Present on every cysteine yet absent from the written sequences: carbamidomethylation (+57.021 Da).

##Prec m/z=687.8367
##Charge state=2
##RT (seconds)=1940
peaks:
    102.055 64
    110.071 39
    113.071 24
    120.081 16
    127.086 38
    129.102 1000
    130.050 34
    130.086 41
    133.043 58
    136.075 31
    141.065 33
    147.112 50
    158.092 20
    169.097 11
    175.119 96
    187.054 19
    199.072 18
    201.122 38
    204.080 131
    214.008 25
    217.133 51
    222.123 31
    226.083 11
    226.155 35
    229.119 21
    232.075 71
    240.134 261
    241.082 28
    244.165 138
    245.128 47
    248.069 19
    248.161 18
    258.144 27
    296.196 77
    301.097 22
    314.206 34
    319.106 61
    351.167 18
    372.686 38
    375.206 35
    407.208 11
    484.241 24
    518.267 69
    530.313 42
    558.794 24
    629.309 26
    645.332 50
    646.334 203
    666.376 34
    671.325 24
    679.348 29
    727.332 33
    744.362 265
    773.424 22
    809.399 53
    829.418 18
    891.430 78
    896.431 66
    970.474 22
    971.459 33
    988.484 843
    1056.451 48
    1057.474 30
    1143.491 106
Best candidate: [Acetyl]-SEKPFPESQGAR (confidence 0.99)
Modified residues: acetylation on the N-terminus; Formula: C59H91N17O21; Calculated mass: 1373.6575 Da; Precursor error: +0.9 ppm; Backbone bonds with an ion: 7 of 11; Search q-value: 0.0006; Protein match: Cystathionine beta-synthase (DPMN_058196, A0A9D4C1J5); Species: Dreissena polymorpha; Measured neutral mass: 1373.659 Da; Stretches of unproven order: P6-E7, S8-A11
Peak assignments: 175.119 (y1), 518.267 (y5), 744.362 (y7), 372.686 (y7^2), 891.430 (y8), 988.484 (y9), 558.794 (y10^2), 130.050 (b1), 484.241 (b4), 158.092 (y1-NH3), 727.332 (y7-NH3), 970.474 (y9-H2O), 971.459 (y9-NH3), 241.082 (b2-H2O), 102.055 (a1), 120.081 (F immonium)
Probably mixed in: CASCSYPAATMR/2 at m/z 687.78, with 232.075 (b2), 319.106 (b3), 407.208 (y3), 646.334 (y6), 809.399 (y7), 896.431 (y8), 1143.491 (y10)

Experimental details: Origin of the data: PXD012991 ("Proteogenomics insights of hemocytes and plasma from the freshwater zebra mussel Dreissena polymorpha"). The biological material was derived from Dreissena polymorpha. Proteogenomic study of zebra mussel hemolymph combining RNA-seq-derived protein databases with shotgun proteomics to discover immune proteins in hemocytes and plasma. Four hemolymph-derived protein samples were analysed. Enzyme used for proteolysis: trypsin. Instrument of acquisition: Q Exactive.